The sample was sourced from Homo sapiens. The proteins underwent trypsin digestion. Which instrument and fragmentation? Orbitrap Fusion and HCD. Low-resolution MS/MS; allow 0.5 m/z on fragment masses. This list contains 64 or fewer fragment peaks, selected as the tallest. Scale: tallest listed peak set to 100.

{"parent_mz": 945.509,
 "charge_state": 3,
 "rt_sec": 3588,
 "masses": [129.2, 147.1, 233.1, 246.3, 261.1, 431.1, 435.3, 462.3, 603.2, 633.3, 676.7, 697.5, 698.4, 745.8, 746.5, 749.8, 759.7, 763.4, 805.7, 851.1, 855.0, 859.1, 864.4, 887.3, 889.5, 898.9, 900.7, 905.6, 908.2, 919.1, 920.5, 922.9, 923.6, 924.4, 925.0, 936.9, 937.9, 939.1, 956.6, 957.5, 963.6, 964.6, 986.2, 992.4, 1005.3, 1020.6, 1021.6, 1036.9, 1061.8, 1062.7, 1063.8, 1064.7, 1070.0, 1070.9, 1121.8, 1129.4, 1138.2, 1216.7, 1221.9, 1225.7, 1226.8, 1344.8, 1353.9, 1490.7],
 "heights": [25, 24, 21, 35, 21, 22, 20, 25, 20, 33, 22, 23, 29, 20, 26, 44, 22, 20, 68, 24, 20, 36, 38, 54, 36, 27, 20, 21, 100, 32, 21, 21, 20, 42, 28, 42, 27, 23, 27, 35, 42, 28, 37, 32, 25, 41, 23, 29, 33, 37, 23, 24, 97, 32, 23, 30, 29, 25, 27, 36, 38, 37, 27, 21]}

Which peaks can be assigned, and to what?
mz,ion
147.1,y1
246.3,y2
462.3,y4
763.4,y7
864.4,y8
963.6,y9
1062.7,y10
1225.7,y11
1353.9,y12
1490.7,y13
745.8,y13^2
908.2,y16^2
1070.0,y19^2
1138.2,y20^2
859.1,y23^3
261.1,b2
697.5,b6
1020.6,b9
1216.7,b11
805.7,b14^2
887.3,b15^2
936.9,b16^2
986.2,b17^2
1036.9,b18^2
129.2,y1-18
1121.8,b20-18^2
1221.9,b22-18^2
233.1,a2
1344.8,b12 or b24^2
1021.6,b9+i
1063.8,y10+i

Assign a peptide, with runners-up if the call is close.
M[+15.9949]IGLEHPLIPVQHQYVVTSTISEVK (99%)

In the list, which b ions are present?
b2, b6, b9, b11, b14, b15, b16, b17 and b18.

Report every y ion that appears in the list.
y1, y2, y4, y7, y8, y9, y10, y11, y12, y13, y16, y19, y20 and y23.

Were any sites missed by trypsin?
Count: 0.

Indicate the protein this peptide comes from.
Dimethylglycine dehydrogenase, mitochondrial (DMGDH, Q9UI17), residues 258 to 282.